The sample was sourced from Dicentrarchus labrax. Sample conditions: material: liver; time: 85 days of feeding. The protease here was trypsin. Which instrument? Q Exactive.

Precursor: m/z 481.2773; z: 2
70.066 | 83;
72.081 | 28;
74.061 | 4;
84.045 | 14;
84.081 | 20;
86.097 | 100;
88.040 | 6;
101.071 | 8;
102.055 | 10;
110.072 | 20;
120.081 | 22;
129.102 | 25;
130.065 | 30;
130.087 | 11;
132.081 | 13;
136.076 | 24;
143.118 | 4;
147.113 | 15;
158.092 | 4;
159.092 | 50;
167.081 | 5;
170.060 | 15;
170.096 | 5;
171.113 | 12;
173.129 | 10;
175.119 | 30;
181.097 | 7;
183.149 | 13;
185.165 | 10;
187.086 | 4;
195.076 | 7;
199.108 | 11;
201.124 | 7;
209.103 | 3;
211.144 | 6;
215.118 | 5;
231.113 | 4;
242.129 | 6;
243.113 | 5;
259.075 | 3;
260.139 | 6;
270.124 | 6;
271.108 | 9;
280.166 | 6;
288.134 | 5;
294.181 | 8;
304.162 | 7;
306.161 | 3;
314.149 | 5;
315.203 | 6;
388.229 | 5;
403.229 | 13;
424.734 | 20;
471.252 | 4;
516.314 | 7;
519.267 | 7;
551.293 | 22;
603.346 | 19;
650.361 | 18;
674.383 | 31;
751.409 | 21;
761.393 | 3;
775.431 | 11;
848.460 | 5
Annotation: 70.066 Imm-P | 72.081 Imm-V | 74.061 Imm-T | 86.097 Imm-L/I | 136.076 Imm-Y | 158.092 y1-NH3 | 171.113 internal PT-CO | 173.129 internal TV-CO | 175.119 y1 | 181.097 internal PT-H2O | 183.149 a2 | 199.108 internal PT | 201.124 internal TV | 211.144 b2 | 294.181 b3-H2O | 388.229 y3 | 424.734 y7²⁺ | 551.293 y4 | 650.361 y5 | 751.409 y6 | 848.460 y7
ID: LPTVYNVR (confidence 99%)
Modified residues: none | Molecular formula: C44H72N12O12 | Calculated monoisotopic mass: 960.5393 Da | Cleavages seen: 6 of 7 | Precursor neutral mass: 960.540 Da | Order not shown by the fragments: N6-V7
Probable co-eluting peptide: WTASIVER (2+, m/z 481.26): 288.134 b2 | 304.162 y2 | 403.229 y3 | 516.314 y4 | 603.346 y5 | 674.383 y6 | 775.431 y7